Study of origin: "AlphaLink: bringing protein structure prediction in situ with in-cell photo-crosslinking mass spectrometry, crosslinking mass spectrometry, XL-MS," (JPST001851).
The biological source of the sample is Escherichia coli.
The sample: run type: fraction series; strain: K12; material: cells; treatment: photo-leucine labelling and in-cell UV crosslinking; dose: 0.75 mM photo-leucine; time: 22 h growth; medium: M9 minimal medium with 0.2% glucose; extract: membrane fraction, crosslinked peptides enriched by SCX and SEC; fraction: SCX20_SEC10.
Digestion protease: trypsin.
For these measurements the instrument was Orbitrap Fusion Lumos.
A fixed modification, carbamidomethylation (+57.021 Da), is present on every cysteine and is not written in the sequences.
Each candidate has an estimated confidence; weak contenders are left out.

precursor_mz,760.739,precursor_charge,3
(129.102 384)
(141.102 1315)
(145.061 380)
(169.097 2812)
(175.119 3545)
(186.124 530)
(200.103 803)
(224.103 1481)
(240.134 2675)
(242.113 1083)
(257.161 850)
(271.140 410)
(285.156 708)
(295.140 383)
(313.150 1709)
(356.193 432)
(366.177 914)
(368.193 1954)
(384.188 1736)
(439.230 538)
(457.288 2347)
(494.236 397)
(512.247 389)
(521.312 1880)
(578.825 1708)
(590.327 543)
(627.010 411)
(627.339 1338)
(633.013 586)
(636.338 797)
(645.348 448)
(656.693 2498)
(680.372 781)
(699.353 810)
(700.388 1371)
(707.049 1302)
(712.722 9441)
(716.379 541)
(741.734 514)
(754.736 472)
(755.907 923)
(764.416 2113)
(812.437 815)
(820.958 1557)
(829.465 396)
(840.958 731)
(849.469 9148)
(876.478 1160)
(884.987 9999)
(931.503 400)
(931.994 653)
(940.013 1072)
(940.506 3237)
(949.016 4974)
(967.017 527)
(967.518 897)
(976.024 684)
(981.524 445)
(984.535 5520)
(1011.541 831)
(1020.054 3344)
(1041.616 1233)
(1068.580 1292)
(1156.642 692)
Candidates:
1) GSPAAQAGLQKDDVIIGVNRDR 0.99
Elemental formula: C95H162N32O33
Theoretical neutral mass: 2279.1982 Da
Explained intensity: 89%
From protein: Periplasmic pH-dependent serine endoprotease DegQ (degQ, P39099)
Species: Escherichia coli
Observed mass: 2279.195 Da
Order not fixed by the main ion series: V14-I15, G17-D21
Annotation:
141.102 int(PA-28)
145.061 b2
169.097 int(PA)
175.119 y1
200.103 int(AQ)
224.103 b3-18
240.134 int(PAA)
242.113 b3
257.161 int(QK)
271.140 int(AAQ)
285.156 a4
295.140 b4-18
313.150 b4
356.193 a5
366.177 b5-18
368.193 int(PAAQ)
384.188 b5
439.230 int(PAAQA)
494.236 b6-18
512.247 b6
521.312 y9^2
578.825 y10^2
627.339 y11-18^2
636.338 y11^2
680.372 y19^3
699.353 y6-17
700.388 y12^2
712.722 y20^3
716.379 y6
741.734 y21^3
754.736 prec-18^3
755.907 y13-17^2
764.416 y13^2
812.437 y7-17
820.958 y14^2
829.465 y7
840.958 y15-17^2
849.469 y15^2
876.478 y16-17^2
884.987 y16^2
940.013 y17-18^2
940.506 y17-17^2
949.016 y17^2
976.024 y18-17^2
984.535 y18^2
1011.541 y19-17^2
1020.054 y19^2
1041.616 y9
1068.580 y20^2
1156.642 y10